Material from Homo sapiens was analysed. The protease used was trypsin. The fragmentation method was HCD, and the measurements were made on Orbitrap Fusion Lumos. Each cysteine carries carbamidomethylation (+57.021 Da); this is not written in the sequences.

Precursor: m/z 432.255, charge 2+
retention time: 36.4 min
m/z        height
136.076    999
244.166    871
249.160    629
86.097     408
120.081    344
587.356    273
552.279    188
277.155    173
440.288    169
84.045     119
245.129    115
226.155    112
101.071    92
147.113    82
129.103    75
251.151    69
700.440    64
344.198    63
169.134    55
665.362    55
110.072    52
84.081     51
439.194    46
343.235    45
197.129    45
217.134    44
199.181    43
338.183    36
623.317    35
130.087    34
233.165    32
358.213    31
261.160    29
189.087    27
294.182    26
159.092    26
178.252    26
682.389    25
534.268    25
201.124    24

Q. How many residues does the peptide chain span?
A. Length: 7 residues.

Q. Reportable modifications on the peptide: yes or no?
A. The answer is no.

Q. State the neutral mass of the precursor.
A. 862.495 Da, found by subtracting 1.00728 from the m/z and multiplying the difference by 2.

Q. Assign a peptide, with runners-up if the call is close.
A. YLFPVPK
Estimated confidence: 99%
Also possible: -

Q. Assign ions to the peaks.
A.
m/z 147.113: y1
m/z 244.166: y2
m/z 343.235: y3
m/z 440.288: y4
m/z 587.356: y5
m/z 294.182: y5++
m/z 700.440: y6
m/z 277.155: b2
m/z 129.103: y1-H2O
m/z 130.087: y1-NH3
m/z 226.155: y2-H2O
m/z 249.160: a2
m/z 169.134: internal PV-CO
m/z 197.129: internal PV
m/z 217.134: internal FP-CO
m/z 233.165: internal LF-CO
m/z 245.129: internal FP
m/z 261.160: internal LF
m/z 344.198: internal FPV
m/z 358.213: internal LFP
m/z 84.081: immonium K-NH3
m/z 86.097: immonium L/I
m/z 120.081: immonium F
m/z 136.076: immonium Y

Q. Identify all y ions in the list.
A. y1, y2, y3, y4, y5 and y6.

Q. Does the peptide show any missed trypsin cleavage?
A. Count: 0.

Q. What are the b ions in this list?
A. b2.